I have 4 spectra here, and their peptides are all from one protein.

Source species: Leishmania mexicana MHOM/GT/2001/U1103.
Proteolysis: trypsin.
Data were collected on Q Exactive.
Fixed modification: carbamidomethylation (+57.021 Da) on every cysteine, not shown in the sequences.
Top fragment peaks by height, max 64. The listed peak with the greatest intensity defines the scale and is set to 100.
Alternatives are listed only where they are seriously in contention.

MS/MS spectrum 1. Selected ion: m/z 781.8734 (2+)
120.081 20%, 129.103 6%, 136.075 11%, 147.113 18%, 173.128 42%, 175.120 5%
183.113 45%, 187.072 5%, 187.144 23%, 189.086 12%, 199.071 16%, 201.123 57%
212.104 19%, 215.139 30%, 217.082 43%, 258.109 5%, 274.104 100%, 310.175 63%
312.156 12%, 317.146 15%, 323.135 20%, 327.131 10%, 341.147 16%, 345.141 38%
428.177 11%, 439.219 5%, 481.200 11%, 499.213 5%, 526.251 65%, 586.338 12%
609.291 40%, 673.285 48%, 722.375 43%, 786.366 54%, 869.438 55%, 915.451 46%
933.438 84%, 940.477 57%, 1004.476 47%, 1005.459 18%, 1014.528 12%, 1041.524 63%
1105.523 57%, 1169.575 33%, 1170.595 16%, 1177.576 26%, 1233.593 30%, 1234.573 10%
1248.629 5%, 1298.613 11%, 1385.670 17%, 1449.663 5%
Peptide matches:
#1 ISEGATAFLM[+15.9949]SEYK [very strong]
Labelled peaks: 147.11: y1, 310.18: y2, 439.22: y3, 526.25: y4, 673.29: y5, 786.37: y6, 933.44: y7, 1004.48: y8, 1105.52: y9, 1449.66: y13, 201.12: b2, 129.10: y1-H2O, 609.29: y5-CH4SO, 722.38: y6-CH4SO, 869.44: y7-CH4SO, 940.48: y8-CH4SO, 1041.52: y9-CH4SO, 183.11: b2-H2O, 312.16: b3-H2O, 173.13: a2, 187.07: int(EG), 189.09: int(SE-CO), 199.07: int(SE-H2O), 217.08: int(SE), 258.11: int(EGA), 274.10: int(SEG), 345.14: int(SEGA), 120.08: imm F, 136.08: imm Y

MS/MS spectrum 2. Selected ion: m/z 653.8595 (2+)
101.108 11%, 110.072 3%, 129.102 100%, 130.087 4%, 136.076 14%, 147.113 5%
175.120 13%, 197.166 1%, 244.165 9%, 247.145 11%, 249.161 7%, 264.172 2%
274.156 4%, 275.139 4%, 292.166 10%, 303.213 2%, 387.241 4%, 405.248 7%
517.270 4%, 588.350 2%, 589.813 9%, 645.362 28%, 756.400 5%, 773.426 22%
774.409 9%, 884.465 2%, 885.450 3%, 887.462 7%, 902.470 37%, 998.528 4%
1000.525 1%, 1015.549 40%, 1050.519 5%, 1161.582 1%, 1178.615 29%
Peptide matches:
#1 KYIEQGGLRDK [very strong]
Labelled peaks: 147.11: y1, 588.35: y5, 645.36: y6, 773.43: y7, 902.47: y8, 1015.55: y9, 1178.62: y10, 589.81: y10++, 292.17: b2, 405.25: b3, 129.10: y1-H2O, 130.09: y1-NH3, 756.40: y7-NH3, 884.47: y8-H2O, 885.45: y8-NH3, 998.53: y9-NH3, 1161.58: y10-NH3, 274.16: b2-H2O, 275.14: b2-NH3, 387.24: b3-H2O, 517.27: b4-NH3, 101.11: a1, 264.17: a2, 136.08: imm Y

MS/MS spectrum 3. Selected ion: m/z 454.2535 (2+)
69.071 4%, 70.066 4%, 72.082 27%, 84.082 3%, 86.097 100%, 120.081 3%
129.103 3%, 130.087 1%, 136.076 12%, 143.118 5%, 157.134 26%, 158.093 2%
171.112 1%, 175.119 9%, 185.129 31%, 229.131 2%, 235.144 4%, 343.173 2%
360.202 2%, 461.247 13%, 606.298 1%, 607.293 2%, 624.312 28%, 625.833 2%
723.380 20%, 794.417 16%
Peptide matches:
#1 IAVYTNAR [very strong]
Labelled peaks: 175.12: y1, 360.20: y3, 461.25: y4, 624.31: y5, 723.38: y6, 794.42: y7, 185.13: b2, 158.09: y1-NH3, 229.13: y2-NH3, 343.17: y3-NH3, 606.30: y5-H2O, 157.13: a2, 143.12: int(AV-CO), 171.11: int(AV), 72.08: imm V, 86.10: imm L/I, 136.08: imm Y

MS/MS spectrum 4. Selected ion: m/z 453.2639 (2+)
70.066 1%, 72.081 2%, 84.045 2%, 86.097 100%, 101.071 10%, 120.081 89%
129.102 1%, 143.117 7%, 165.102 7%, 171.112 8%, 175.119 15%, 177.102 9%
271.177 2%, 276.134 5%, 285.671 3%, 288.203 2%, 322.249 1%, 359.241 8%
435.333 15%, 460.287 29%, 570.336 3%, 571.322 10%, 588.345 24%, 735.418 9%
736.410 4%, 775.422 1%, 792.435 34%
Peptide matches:
#1 LGFQTALR [very strong]
Labelled peaks: 175.12: y1, 288.20: y2, 359.24: y3, 460.29: y4, 588.35: y5, 735.42: y6, 792.44: y7, 171.11: b2, 271.18: y2-NH3, 570.34: y5-H2O, 571.32: y5-NH3, 285.67: y5-H2O++, 143.12: a2, 276.13: int(FQ), 84.05: imm Q-NH3, 86.10: imm L/I, 101.07: imm Q, 120.08: imm F

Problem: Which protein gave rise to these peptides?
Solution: H(+)-exporting diphosphatase (LMXM_30_1220, E9B1S0).

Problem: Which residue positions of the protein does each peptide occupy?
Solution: ISEGATAFLMSEYK (118-131), IAVYTNAR (193-200), LGFQTALR (220-227), KYIEQGGLRDK (731-741).

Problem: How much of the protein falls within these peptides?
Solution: That is 41 of 802 residues, so 5%.